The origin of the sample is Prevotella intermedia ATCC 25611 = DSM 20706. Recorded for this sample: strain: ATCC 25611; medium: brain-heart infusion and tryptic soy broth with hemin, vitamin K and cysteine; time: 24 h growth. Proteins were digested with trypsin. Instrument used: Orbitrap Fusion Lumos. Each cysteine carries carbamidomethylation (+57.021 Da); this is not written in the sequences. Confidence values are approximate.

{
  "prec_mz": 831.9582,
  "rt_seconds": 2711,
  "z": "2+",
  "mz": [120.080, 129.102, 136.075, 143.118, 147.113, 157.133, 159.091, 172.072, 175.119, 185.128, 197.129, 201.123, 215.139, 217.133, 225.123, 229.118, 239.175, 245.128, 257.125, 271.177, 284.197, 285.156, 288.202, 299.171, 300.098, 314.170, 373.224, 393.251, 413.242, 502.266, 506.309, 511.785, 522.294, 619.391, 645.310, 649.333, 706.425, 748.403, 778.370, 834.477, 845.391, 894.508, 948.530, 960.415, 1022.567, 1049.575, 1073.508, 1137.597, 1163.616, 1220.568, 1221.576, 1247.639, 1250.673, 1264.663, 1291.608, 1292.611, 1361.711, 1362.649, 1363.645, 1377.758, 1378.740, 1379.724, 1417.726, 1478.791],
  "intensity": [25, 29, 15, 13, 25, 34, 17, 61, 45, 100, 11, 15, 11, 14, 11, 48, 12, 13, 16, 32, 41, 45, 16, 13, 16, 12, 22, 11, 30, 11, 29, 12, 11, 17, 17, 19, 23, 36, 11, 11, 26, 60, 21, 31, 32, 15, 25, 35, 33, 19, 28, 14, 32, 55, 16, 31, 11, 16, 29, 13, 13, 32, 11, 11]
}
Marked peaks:
| m/z | ion |
|---|---|
| 120.080 | immonium F |
| 129.102 | y_1-18 |
| 147.113 | y_1 |
| 157.133 | a_2 |
| 185.128 | b_2 |
| 284.197 | b_3 |
| 373.224 | int. PFK |
| 393.251 | y_3 |
| 413.242 | b_4 |
| 502.266 | int. PFKE |
| 511.785 | y_9^2 |
| 522.294 | y_4 |
| 649.333 | int. PFKEF |
| 748.403 | int. PFKEFV |
| 894.508 | y_7 |
| 948.530 | y_8-17 |
| 1022.567 | y_9 |
| 1137.597 | y_10 |
| 1250.673 | y_11 |
| 1361.711 | y_12-18 |
| 1379.724 | y_12 |
| 1417.726 | b_13 |
| 1478.791 | y_13 |
Interpretation: ALVELDGAPFKEFVK
Conf.: near certain
Modifications: none | Formula: C79H123N17O22 | Intensity explained: 42% | Cleavages seen: 10 of 14 | Protein match: Pyrophosphate--fructose 6-phosphate 1-phosphotransferase (pfp, A0A2M8TLD3) | Location: 494-508 | Residues whose order the peaks leave open: A1-L2, G7-A8, P9-K11
Further peaks fit a co-eluting peptide: AGGIAAFIDAEHAFDR (2+, m/z 830.91): y_1 175.119, b_4 299.171, y_5 645.310, y_7 845.391, y_8 960.415, y_9 1073.508, y_10 1220.568, y_11 1291.608, y_12 1362.649